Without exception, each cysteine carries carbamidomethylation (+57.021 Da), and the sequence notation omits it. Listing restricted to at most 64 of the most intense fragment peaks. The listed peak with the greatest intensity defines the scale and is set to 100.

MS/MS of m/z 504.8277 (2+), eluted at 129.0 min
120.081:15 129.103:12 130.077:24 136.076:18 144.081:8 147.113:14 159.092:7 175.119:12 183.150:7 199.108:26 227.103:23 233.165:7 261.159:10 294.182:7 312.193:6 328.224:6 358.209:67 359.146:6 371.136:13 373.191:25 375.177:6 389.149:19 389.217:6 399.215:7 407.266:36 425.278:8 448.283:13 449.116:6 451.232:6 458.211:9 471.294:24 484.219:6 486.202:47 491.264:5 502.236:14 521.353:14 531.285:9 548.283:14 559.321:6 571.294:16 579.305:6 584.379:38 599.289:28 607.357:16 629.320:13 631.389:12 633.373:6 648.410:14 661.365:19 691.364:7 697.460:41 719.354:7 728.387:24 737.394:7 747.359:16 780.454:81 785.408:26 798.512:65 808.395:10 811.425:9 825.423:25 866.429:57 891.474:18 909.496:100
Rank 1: LPTIILPGGK
Estimated confidence: almost certain, 99%
Other possibilities: n/a
Modifications: none
Formula: C48H85N11O12
Monoisotopic mass: 1007.6379 Da
Mass error: +2.9 ppm
Explained intensity: 29%
Cleavages seen: 8 of 9
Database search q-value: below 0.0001
Precursor neutral mass: 1007.641 Da
Stretches of unproven order: none
Annotated peaks: 358.209 (y4+), 798.512 (y8+), 697.460 (y7+), 584.379 (y6+), 407.266 (b4-H2O+), 471.294 (y5+), 147.113 (y1+), 448.283 (y9++), 129.103 (y1-H2O+), 261.159 (y3+), 425.278 (b4+), 294.182 (b3-H2O+), 183.150 (a2+), 328.224 (internal TII), 312.193 (b3+)

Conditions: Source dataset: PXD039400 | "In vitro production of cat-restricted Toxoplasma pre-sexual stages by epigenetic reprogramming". The study covers Homo sapiens and Toxoplasma gondii RH. Sample conditions: strain: RH AP2XII-1 mAID / AP2XI-2 mAID; material: infected human foreskin fibroblast cells; genotype: AP2XII-1 and AP2XI-2 conditional double knockdown (auxin-inducible degron); treatment: indole-3-acetic acid (AP2 depletion); time: 48 h; medium: DMEM with 10% fetal bovine serum. The peptides come from proteins digested with trypsin. The experiment used Q Exactive HF as its mass spectrometer.